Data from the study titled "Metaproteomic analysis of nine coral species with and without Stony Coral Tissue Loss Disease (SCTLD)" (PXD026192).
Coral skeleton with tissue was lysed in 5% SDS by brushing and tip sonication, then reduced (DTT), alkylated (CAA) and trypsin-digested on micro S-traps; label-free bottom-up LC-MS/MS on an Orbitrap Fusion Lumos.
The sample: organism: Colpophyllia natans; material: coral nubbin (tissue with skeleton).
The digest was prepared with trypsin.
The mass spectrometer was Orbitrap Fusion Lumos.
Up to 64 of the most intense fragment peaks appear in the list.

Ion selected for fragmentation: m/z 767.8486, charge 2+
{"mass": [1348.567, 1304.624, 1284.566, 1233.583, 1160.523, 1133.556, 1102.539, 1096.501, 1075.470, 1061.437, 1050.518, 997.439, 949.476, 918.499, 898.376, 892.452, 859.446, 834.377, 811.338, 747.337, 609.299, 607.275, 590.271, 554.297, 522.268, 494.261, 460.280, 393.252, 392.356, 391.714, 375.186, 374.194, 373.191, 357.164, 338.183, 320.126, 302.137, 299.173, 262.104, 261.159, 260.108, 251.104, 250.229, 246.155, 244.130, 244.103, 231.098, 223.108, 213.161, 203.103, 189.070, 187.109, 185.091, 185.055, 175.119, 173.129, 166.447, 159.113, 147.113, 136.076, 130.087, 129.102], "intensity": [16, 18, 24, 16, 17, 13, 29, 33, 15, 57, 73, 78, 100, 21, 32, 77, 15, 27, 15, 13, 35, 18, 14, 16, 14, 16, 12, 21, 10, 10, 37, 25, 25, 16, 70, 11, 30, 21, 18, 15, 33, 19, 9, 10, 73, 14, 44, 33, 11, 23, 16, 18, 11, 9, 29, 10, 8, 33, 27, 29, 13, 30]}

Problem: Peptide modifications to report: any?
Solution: Yes. Modification list: oxidation on M9.

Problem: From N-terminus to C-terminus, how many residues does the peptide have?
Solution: Peptide length = 14 residues.

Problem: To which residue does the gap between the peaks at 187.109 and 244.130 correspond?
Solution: A gap of 57.021 fits glycine (G), residue mass 57.021.

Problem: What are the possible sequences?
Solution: SVGMVYSGM[Oxidation]GPDYR
Match confidence: highly likely

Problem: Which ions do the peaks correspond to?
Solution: 175.119 (y1) | 338.183 (y2) | 811.338 (y7) | 898.376 (y8) | 1061.437 (y9) | 1348.567 (y12) | 187.109 (b2) | 244.130 (b3) | 834.377 (y8-CH4SO) | 997.439 (y9-CH4SO) | 1096.501 (y10-CH4SO) | 1284.566 (y12-CH4SO) | 357.164 (b4-H2O) | 159.113 (a2) | 136.076 (imm Y)

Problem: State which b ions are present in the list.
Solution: b2 and b3.

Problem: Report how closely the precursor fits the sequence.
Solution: The m/z calculates to 767.8369, so the error is +15.3 ppm.

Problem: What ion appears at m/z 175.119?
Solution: At m/z 175.119: y1, corresponding to the last residue (R), charge 1+.